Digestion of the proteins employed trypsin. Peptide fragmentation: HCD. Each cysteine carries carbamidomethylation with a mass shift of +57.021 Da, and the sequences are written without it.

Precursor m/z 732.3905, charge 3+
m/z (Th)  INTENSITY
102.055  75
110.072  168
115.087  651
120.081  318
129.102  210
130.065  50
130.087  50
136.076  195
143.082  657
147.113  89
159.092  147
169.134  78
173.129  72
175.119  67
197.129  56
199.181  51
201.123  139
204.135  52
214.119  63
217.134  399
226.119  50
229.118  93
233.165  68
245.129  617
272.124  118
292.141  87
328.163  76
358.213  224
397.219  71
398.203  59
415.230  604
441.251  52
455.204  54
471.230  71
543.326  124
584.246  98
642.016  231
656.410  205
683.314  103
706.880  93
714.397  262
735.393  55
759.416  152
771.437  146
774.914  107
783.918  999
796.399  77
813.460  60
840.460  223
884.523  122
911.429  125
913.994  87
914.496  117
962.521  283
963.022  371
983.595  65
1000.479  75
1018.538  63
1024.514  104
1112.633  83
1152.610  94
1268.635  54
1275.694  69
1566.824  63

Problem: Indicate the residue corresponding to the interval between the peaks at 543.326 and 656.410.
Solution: Taking the difference yields 113.084, in agreement with leucine or isoleucine (L/I), residue mass 113.084.

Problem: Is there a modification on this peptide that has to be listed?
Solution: Yes. Modification entry: carbamylation on the N-terminus.

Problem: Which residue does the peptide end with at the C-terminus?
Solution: K, lysine.

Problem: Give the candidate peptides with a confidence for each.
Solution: (carb)-VEPFLPGHYEVLDLKPNGK [99%]

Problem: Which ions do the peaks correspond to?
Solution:
| m/z | ion |
|---|---|
| 147.113 | y1+ |
| 204.135 | y2+ |
| 415.230 | y4+ |
| 543.326 | y5+ |
| 656.410 | y6+ |
| 771.437 | y7+ |
| 884.523 | y8+ |
| 983.595 | y9+ |
| 1112.633 | y10+ |
| 1275.694 | y11+ |
| 706.880 | y12++ |
| 735.393 | y13++ |
| 1566.824 | y14+ |
| 783.918 | y14++ |
| 840.460 | y15++ |
| 913.994 | y16++ |
| 962.521 | y17++ |
| 642.016 | y17+++ |
| 143.082 | b1+ |
| 272.124 | b2+ |
| 129.102 | y1-H2O+ |
| 130.087 | y1-NH3+ |
| 397.219 | y4-H2O+ |
| 398.203 | y4-NH3+ |
| 774.914 | y14-H2O++ |
| 1018.538 | y18-NH3++ |
| 115.087 | a1+ |
| 201.123 | EV-CO internal |
| 217.134 | PF-CO internal |
| 229.118 | EV internal |
| 245.129 | PF internal |
| 292.141 | PGH internal |
| 358.213 | PFL internal |
| 455.204 | PGHY internal |
| 584.246 | PGHYE internal |
| 683.314 | PGHYEV internal |
| 102.055 | imm. E |
| 110.072 | imm. H |
| 120.081 | imm. F |
| 136.076 | imm. Y |
| 914.496 | y16++ M+1 |
| 963.022 | y17++ M+1 |